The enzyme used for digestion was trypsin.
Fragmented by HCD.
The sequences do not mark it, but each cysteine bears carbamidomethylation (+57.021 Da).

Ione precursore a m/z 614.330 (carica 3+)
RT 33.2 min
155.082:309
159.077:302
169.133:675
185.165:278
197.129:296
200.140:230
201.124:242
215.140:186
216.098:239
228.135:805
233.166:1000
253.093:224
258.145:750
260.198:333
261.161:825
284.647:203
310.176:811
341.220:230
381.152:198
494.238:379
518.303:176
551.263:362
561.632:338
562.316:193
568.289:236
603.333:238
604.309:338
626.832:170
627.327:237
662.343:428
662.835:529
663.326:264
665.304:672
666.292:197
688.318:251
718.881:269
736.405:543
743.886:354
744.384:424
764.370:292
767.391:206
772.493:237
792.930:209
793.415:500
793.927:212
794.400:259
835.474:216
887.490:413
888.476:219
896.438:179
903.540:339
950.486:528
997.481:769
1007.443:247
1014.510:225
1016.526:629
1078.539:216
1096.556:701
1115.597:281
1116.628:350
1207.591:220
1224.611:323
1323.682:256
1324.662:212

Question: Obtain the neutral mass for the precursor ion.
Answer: It comes to 1839.968 Da, via (m/z − 1.00728) × 3.

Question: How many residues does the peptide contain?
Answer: Peptide length = 16 residues.

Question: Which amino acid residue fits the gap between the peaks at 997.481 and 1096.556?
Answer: For a gap of 99.075, the match is valine (V), with residue mass 99.068.

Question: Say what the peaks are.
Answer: y2+ 310.18, y8+ 997.48, b3+ 258.15, y9+ 1096.56, y11++ 662.34, y10+ 1224.61, y12++ 718.88, y11+ 1323.68, internal IVQ 341.22, y10-NH3+ 1207.59, y9-H2O+ 1078.54, y6+ 767.39, y7+ 896.44, b5+ 518.30

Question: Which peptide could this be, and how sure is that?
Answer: SGIFIVQVTEDKVDYK, 99%

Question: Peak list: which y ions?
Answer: y2, y6, y7, y8, y9, y10, y11 and y12.

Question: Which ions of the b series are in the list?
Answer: b3 and b5.

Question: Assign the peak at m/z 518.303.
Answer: The ion at m/z 518.303 is b5+, corresponding to the first 5 residues (SGIFI), charge 1+.